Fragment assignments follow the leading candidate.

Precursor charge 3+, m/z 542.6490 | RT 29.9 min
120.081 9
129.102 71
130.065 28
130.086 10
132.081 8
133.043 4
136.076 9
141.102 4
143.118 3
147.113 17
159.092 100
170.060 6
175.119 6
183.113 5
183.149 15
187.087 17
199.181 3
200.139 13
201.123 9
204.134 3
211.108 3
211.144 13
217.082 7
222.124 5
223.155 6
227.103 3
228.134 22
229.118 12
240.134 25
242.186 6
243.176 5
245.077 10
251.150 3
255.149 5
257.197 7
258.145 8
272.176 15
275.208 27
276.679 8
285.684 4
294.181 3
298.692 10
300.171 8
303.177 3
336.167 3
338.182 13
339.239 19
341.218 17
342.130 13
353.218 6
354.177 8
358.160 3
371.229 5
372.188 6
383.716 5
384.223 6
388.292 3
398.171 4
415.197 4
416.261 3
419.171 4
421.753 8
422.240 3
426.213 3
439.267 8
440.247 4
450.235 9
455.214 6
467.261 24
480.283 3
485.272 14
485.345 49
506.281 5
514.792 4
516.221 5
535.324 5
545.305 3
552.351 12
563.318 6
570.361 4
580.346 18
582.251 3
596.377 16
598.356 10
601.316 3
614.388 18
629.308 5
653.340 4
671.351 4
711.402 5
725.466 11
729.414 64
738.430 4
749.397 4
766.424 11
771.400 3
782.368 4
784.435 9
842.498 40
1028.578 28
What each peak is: 129.102: y1-18 | 130.086: y1-17 | 147.113: y1 | 159.092: W immonium | 183.149: internal-PI-28 | 200.139: internal-NL-28 | 201.123: internal-LD-28 | 211.144: internal-PI | 217.082: internal-DE-28 | 227.103: internal-EP | 228.134: internal-NL | 229.118: internal-LD | 240.134: b2-18 | 242.186: internal-IK | 243.176: y4^2 | 245.077: internal-DE | 257.197: y2-18 | 258.145: b2 | 272.176: internal-IW-28 | 275.208: y2 | 298.692: y5-18^2 | 300.171: internal-IW | 339.239: internal-PIK | 341.218: internal-NLI | 342.130: internal-DEP | 354.177: b3-18 | 358.160: internal-LDE | 372.188: b3 | 383.716: b6-18^2 | 388.292: y3 | 415.197: internal-WLD | 421.753: y7^2 | 455.214: internal-LDEP | 467.261: b4-18 | 485.272: b4 | 485.345: y4 | 506.281: y8-17^2 | 514.792: y8^2 | 570.361: a5 | 580.346: b5-18 | 596.377: y5-18 | 598.356: b5 | 614.388: y5 | 711.402: y6-18 | 729.414: y6 | 766.424: b6-18 | 784.435: b6 | 842.498: y7 | 1028.578: y8
Peptide matches: {"EKNLIWLDEPIKK": "99%"}
Elemental formula: C76H124N18O21 | Calculated mass: 1624.9188 Da | Share of listed intensity explained: 74% | Bond coverage: 11 of 12 | From protein: LarA-like N-terminal domain-containing protein (Cst_c25250, L7VRR9) | Position in protein: 273-285 | Observed mass: 1624.925 Da

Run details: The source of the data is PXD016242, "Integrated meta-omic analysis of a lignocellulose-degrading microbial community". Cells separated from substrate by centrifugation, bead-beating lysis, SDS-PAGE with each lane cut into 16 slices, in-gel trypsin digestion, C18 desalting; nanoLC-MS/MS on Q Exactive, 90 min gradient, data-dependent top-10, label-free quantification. Sample details: organism: SEM1b microbial consortium (Ruminiclostridium thermocellum, Coprothermobacter proteolyticus, Methanothermobacter thermautotrophicus and others); material: cells from culture; medium: spruce cellulose medium; time: 23 h. Proteolysis: trypsin. Recorded with HCD fragmentation (instrument: Q Exactive).